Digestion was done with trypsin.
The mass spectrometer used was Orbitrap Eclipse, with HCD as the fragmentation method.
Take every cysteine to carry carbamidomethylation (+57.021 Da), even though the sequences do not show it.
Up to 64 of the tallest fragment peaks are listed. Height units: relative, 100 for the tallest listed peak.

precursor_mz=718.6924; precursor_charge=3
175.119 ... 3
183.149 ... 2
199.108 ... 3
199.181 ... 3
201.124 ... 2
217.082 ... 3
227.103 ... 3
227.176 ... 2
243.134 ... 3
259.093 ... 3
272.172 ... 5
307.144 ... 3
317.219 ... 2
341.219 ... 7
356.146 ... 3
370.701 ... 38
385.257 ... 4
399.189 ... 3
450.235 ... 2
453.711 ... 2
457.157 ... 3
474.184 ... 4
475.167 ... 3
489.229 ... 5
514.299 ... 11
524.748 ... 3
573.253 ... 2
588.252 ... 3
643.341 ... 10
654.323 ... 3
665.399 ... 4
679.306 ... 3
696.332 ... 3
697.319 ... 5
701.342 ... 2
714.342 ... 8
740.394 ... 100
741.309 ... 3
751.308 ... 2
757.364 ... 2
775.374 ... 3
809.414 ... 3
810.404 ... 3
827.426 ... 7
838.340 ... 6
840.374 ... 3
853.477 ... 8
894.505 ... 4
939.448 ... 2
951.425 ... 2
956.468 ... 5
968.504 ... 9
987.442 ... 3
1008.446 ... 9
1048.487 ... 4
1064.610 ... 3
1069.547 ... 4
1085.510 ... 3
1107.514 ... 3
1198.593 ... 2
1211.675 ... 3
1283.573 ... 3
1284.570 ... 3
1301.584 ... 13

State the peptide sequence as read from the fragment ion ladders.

With m/z 718.6924 and charge 3+, the precursor has a neutral mass of 2153.055 Da.

y ladder (C-terminus first), start = water + proton (19.018):
y1 175.119: +156.101 = R
y2 272.172: +97.053 = P
y3 385.257: +113.085 = L/I
y4 514.299: +129.042 = E
y5 643.341: +129.042 = E
y6 740.394: +97.053 = P
y7 853.477: +113.083 = L/I
y8 968.504: +115.027 = D
y9 1069.547: +101.043 = T
y10 1198.593: +129.046 = E
How far from the last y ion to MH+? 955.47 = a gap (residues unknown)

The b-ion series, read from the N-terminus, with a start of 1.007 (one proton):
b(n) 714.342: +713.335 = a gap (residues unknown)
b(n) 827.426: +113.084 = L/I
b(n) 956.468: +129.042 = E
b(n) 1085.510: +129.042 = E
b(n) 1301.584: +216.074 = a gap that could be D + T, or E + S

What the steps support is {713.335}LEETDLPEELPR; they leave the rest open. Each L may be isoleucine.

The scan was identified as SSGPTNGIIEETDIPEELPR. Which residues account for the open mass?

The gap of 713.335 is SSGPTNGI, calculated 713.334.
Whole peptide: calculated 2153.049 Da, measured 2153.055.

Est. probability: 99%
Peak assignments: y1 at 175.119, y2 at 272.172, y3 at 385.257, y4 at 514.299, y5 at 643.341, y6 at 740.394, y6 2+ at 370.701, y7 at 853.477, y8 at 968.504, y9 at 1069.547, y10 at 1198.593, b8 at 714.342, b9 at 827.426, b10 at 956.468, b11 at 1085.510, b13 at 1301.584, b8-H2O at 696.332, b8-NH3 at 697.319, b9-H2O at 809.414, b9-NH3 at 810.404, b10-NH3 at 939.448, b13-H2O at 1283.573, b13-NH3 at 1284.570, internal-PT at 199.108, internal-II-CO at 199.181, internal-TD at 217.082, internal-PE at 227.103, internal-II at 227.176, internal-IE at 243.134, internal-EE at 259.093, internal-PEE at 356.146, internal-EETD at 475.167
Likely co-fragmented peptide: DAHLPPGSMAAVGLSWEECK/3 at m/z 719.01, with y2 at 307.144, y5 at 751.308, b8 at 775.374, y6 at 838.340, y7 at 951.425, y8 at 1008.446, b11 at 1048.487, y9 at 1107.514